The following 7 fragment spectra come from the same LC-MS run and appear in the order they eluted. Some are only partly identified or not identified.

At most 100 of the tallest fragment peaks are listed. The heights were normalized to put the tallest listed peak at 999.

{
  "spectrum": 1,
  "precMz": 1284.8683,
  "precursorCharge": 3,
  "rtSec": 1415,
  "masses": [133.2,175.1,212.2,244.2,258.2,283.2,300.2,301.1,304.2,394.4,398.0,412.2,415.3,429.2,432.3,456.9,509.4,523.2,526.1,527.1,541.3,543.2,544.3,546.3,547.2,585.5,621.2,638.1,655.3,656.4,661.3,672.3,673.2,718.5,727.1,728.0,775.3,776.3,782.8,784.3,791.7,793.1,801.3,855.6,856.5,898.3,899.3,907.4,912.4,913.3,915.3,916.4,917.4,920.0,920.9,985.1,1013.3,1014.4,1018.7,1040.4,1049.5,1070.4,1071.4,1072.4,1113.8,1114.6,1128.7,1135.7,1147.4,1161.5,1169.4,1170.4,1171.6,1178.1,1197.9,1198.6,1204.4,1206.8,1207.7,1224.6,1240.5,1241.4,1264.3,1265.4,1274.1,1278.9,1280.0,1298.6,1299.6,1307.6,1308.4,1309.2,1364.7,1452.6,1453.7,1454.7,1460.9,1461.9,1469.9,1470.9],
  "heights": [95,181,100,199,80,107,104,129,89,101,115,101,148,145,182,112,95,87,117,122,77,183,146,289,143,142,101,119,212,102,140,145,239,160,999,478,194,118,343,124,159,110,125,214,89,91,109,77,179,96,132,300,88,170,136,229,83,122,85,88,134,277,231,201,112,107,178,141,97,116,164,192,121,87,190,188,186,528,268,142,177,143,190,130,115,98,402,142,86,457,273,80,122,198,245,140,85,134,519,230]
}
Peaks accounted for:
mz,ion
727.1,y13 2+
1206.8,y21 2+
916.4,b8
546.3,y4
1070.4,y9
673.2,b6
1071.4,y9 iso1
655.3,b6-H2O
244.2,b2
1452.6,y13
775.3,y6
432.3,y3
175.1,y1
912.4,y7
920.0,y16 2+
415.3,b4 or y3-NH3
1298.6,y11
661.3,y5
301.1,b3
801.3,b7
784.3,b7-NH3
776.3,y6 iso1
456.9,y7 2+
1113.8,y19 2+
899.3,b8-NH3
656.4,b6-H2O iso1
913.3,y7 iso1
898.3,b8-H2O
304.2,y2
917.4,b8 iso1
1178.1,y20 2+
1299.6,y11 iso1
1013.3,b9 or y8
Sequence: DQGNQ(deam)EQDPNISNGEEEEEKEPGEVGTHNDNQER
How sure: speculative
Other possibilities: DQGNQEQDPNISNGEEEEEKEPGEVGTHN(deam)DNQER [speculative]; DQGNQEQDPNISN(deam)GEEEEEKEPGEVGTHNDNQER [speculative]
These differ only in where the modification sits.

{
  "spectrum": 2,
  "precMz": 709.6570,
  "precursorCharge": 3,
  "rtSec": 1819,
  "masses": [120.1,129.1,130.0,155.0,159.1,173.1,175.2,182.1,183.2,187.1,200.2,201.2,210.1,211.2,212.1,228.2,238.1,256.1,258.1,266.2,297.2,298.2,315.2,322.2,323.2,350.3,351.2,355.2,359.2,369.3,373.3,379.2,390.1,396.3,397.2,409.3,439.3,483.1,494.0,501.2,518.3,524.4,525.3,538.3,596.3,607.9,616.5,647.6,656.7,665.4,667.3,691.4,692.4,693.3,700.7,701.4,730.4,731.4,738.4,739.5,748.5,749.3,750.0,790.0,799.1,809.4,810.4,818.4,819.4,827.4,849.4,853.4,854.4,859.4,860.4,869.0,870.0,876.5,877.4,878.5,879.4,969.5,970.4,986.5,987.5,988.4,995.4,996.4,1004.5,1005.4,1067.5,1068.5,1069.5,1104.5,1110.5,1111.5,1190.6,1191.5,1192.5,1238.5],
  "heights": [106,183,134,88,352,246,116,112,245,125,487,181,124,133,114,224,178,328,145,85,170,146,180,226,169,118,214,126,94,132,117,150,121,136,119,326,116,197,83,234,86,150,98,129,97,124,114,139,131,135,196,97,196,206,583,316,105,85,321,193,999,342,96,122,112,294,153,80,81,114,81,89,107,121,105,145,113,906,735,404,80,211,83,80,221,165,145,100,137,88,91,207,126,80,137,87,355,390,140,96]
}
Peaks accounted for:
mz,ion
748.5,y12 2+
159.1,imm. W
256.1,b3-H2O
409.3,y3
738.4,y6
809.4,y7
173.1,b2
667.3,y5
739.5,y6 iso1
810.4,y7 iso1
995.4,y8
1110.5,y9
538.3,y4
355.2,b4-H2O
373.3,b4
175.2,y1
827.4,y14 2+
799.1,y13 2+
996.4,y8 iso1
1238.5,y10
1111.5,y9 iso1
Sequence: ATTVTGTPC(cam)QDWAAQ(deam)EPHR
How sure: firm

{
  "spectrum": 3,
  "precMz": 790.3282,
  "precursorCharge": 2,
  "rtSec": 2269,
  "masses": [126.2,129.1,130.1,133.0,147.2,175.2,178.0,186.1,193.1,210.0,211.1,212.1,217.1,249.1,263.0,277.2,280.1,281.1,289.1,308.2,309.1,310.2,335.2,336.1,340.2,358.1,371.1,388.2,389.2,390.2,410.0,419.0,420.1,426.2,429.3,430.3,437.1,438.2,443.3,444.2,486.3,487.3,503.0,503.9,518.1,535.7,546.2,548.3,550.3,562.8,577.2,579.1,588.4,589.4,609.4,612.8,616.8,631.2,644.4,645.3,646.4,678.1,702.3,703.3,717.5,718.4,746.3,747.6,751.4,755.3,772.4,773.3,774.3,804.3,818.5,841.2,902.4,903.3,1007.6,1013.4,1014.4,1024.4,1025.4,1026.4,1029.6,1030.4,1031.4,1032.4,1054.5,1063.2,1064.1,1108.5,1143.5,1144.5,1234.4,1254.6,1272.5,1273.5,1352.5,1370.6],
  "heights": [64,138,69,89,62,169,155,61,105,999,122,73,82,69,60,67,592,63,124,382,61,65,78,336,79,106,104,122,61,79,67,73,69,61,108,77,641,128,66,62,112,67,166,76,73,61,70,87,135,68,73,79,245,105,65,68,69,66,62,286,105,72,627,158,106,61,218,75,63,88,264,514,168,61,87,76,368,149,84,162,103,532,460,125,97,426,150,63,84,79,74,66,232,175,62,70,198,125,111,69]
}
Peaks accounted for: none
Sequence: no confident match

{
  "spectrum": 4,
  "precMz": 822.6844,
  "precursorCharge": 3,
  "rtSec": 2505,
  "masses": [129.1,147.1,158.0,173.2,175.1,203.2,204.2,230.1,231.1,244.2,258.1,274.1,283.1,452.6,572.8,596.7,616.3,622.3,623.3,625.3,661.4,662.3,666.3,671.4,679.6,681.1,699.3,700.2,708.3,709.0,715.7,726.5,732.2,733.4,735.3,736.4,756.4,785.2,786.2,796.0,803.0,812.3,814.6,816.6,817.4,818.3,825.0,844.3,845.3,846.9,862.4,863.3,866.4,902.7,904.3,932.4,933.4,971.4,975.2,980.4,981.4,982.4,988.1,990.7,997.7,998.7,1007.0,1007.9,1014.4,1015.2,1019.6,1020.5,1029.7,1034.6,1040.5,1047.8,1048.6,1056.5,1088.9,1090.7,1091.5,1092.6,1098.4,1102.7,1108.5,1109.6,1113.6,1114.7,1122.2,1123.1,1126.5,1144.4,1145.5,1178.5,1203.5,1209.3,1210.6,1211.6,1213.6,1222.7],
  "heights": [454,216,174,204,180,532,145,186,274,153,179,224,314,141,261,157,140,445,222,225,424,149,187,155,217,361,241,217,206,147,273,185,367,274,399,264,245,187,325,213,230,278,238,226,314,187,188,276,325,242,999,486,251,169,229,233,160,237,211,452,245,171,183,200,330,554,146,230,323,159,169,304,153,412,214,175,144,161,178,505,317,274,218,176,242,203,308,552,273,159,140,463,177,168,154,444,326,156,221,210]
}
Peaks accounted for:
mz,ion
862.4,b7
863.3,b7 iso1
1144.4,b10
129.1,y1-H2O
980.4,y9
622.3,y6
735.3,y7
844.3,b7-H2O
231.1,a2
572.8,b10 2+
866.4,y8
981.4,y9 iso1
1108.5,y10
699.3,b6
803.0,y15 2+
623.3,y6 iso1
147.1,y1
1109.6,y10 iso1
258.1,y2-H2O
1145.5,b10 iso1
Sequence: EECEHAYPGQITQNMLCAGDEK
How sure: firm

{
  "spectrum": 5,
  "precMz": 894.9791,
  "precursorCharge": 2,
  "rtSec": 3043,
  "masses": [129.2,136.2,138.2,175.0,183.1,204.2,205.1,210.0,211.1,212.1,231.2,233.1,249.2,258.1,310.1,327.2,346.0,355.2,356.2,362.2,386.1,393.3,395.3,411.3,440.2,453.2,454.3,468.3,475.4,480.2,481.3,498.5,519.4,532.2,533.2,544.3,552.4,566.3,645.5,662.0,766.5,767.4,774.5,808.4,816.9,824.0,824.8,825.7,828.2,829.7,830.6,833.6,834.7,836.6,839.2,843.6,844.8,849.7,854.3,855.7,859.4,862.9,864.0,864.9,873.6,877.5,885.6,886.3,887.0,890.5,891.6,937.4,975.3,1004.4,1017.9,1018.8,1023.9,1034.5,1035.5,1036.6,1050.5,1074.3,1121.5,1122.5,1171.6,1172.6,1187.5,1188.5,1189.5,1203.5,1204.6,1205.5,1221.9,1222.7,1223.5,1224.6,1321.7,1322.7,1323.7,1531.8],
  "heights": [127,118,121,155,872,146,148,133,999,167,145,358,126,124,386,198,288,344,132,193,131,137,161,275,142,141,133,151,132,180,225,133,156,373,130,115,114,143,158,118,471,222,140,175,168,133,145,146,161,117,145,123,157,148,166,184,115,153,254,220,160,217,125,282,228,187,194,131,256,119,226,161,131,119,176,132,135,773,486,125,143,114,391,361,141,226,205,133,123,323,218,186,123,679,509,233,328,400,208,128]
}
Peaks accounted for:
mz,ion
1034.5,y8
1222.7,y10
1223.5,y10 iso1
1035.5,y8 iso1
766.5,y13 2+
1121.5,y9
532.2,y4
355.2,b4
1321.7,y11
327.2,a4
395.3,y3
937.4,y7
645.5,y5
468.3,b5
440.2,a5
774.5,y6
533.2,y4 iso1
1531.8,y13
258.1,b3
136.2,imm. Y
Sequence: SGIPIVTSPYQ(deam)IHFTK
How sure: good

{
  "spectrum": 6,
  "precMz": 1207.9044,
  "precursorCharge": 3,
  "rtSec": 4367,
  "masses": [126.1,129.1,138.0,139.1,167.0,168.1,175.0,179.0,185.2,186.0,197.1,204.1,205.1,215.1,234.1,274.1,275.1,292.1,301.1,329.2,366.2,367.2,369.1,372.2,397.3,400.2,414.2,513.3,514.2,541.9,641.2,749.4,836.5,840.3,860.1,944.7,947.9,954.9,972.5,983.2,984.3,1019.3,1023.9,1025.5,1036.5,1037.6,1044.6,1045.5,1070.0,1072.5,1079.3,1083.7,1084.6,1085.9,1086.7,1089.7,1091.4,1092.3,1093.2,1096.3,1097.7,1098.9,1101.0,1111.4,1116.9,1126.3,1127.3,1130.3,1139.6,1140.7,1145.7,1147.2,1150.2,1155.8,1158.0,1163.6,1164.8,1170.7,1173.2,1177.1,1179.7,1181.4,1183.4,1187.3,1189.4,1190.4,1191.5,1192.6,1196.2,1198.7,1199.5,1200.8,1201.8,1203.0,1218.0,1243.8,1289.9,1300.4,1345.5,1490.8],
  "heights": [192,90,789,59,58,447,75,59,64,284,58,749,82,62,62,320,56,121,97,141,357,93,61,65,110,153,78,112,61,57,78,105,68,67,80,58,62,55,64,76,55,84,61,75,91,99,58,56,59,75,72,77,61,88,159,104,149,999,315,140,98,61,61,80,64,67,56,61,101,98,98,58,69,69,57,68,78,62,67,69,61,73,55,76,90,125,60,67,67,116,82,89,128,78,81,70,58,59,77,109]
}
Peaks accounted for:
mz,ion
1092.3,y31-H2O 3+ or b31 3+
400.2,b4
329.2,b3
1096.3,y20 2+
1201.8,prec-H2O 3+
513.3,b5
1490.8,y28 2+
749.4,y7
1145.7,y21 2+
301.1,a3
1036.5,y10
129.1,y1-H2O
1189.4,y22 2+
641.2,b6
836.5,y8
215.1,b2
234.1,y2
197.1,b2-H2O
Sequence: VDNALQSGN(deam)SQESVTEQDSKDSTYSLSSTLTLSK with an M+1 precursor
How sure: fair
Other possibilities: VDNALQSGNSQESVTEQ(deam)DSKDSTYSLSSTLTLSK with an M+1 precursor [speculative]

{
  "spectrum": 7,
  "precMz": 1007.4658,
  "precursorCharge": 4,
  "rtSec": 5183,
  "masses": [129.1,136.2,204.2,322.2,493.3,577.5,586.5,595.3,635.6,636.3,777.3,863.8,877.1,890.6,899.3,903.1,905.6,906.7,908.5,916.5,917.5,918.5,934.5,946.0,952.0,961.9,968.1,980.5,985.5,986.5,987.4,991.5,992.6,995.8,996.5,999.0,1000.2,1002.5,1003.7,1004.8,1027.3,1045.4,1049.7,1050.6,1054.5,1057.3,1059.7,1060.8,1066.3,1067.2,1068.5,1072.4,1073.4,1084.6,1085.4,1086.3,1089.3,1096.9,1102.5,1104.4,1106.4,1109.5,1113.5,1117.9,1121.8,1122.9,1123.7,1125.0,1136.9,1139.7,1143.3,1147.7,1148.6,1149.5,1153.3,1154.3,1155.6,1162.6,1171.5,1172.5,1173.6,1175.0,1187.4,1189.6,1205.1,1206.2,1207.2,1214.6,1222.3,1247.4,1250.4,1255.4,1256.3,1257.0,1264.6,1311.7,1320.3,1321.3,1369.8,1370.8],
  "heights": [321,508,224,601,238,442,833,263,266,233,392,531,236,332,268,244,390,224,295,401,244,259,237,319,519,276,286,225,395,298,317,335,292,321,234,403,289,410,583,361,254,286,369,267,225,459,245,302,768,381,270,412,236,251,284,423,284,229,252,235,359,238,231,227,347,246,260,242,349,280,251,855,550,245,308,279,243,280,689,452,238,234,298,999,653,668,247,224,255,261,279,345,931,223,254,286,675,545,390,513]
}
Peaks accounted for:
mz,ion
1189.6,b11
1147.7,y20 2+
1066.3,y19 2+
1320.3,y23 2+
1205.1,y21 2+
322.2,y2 or b3
136.2,imm. Y
916.5,b8
985.5,b9-H2O
777.3,y7
905.6,y8
1369.8,y24 2+ or b13-H2O
1049.7,y10
986.5,b9-H2O iso1
1187.4,b21 2+
992.6,y9
1050.6,y10 iso1
595.3,b11 2+
1264.6,y12
1102.5,b10
1084.6,b10-H2O
917.5,b8 iso1
906.7,y8 iso1
Sequence: SPHWGSTYSVSVVETDYDQYALLYSQGSKGPGEDFR with an M+1 precursor
How sure: good

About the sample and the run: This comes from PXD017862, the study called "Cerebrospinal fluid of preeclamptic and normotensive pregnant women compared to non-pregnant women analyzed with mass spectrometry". Sample source (organism): Homo sapiens. Sample conditions: material: cerebrospinal fluid; clinical group: non-pregnant. Proteolysis: trypsin. Instrument: Orbitrap Fusion Lumos, HCD. Fragment tolerance: 0.5 m/z.